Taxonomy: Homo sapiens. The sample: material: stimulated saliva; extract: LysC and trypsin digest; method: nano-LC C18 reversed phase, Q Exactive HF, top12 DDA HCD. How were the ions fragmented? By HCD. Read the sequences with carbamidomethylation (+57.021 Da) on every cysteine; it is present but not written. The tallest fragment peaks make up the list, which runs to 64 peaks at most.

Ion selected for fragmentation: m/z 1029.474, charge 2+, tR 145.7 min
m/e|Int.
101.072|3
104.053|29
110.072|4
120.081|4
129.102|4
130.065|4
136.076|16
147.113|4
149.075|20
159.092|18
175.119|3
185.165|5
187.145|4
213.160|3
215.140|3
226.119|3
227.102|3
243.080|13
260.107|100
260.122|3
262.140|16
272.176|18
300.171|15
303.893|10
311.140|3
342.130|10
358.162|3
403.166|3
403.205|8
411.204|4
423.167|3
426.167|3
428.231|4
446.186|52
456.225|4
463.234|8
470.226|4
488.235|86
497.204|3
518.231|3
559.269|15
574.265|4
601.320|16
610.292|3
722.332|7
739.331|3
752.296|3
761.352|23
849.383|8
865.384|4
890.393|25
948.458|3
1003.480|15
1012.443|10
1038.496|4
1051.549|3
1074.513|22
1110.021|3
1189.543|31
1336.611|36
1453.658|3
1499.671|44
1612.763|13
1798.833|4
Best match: MQWLYFDALECLPEDK (very high, 99%)
Modifications: only the fixed ones
Elemental formula: C94H136N20O28S2
Matched intensity: 83%
Protein match: Ubiquitin-like modifier-activating enzyme 1 (UBA1, P22314)
Identified fragments: imm Q 101.072, imm M 104.053, imm F 120.081, y1-H2O 129.102, imm Y 136.076, y1 147.113, imm W 159.092, internal PE 227.102, b2-NH3 243.080, b2 260.107, y2 262.140, internal WL-CO 272.176, internal WL 300.171, internal YF 311.140, internal PED 342.130, internal LEC 403.166, internal YFD 426.167, internal QWL 428.231, b3 446.186, internal WLY 463.234, y4-H2O 470.226, y4 488.235, internal YFDA 497.204, b4 559.269, y5 601.320, b5 722.332, y6 761.352, y7 890.393, y8 1003.480, y9 1074.513, y10 1189.543, y11 1336.611, y12 1499.671, y13 1612.763, y14 1798.833